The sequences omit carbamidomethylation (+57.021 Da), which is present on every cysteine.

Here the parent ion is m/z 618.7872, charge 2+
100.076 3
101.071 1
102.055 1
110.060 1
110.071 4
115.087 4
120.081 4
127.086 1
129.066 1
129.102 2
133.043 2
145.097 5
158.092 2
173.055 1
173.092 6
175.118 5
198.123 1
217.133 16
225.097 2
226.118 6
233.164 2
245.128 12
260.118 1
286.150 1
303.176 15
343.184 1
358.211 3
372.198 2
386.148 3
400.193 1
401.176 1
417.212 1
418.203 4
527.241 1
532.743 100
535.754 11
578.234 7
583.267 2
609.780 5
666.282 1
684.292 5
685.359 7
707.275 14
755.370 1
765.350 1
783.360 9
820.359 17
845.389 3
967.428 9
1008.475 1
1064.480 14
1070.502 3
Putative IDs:
- ATPFIECN[+0.9840]GAR, 99%
Formula: C52H81N15O18S | Theoretical neutral mass: 1235.5605 Da | Precursor mass error: -0.5 ppm | Order not fixed by the main ion series: G9-A10
Fragment assignments: {"int. GA-CO": 101.071, "imm E": 102.055, "imm F": 120.081, "int. GA": 129.066, "imm C(cam)": 133.043, "a2": 145.097, "y1-NH3": 158.092, "int. N[+0.9840]G": 173.055, "b2": 173.092, "y1": 175.118, "int. PF-CO": 217.133, "int. PF": 245.128, "y3-NH3": 286.150, "y3": 303.176, "int. PFI": 358.211, "y4-H2O": 400.193, "y4-NH3": 401.176, "b4": 417.212, "y4": 418.203, "y9²⁺": 532.743, "y5": 578.234, "y10²⁺": 583.267, "prec-H2O²⁺": 609.780, "y6": 707.275, "y7": 820.359, "y8": 967.428, "y9": 1064.480}

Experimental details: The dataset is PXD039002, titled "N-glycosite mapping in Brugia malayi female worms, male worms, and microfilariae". The material is from Brugia malayi. Sample details: material: whole worms; time: adult male; treatment: PNGase F deglycosylation in 18O water; extract: total tryptic peptides (no enrichment). Digestion of the proteins employed trypsin. Instrument = Q Exactive.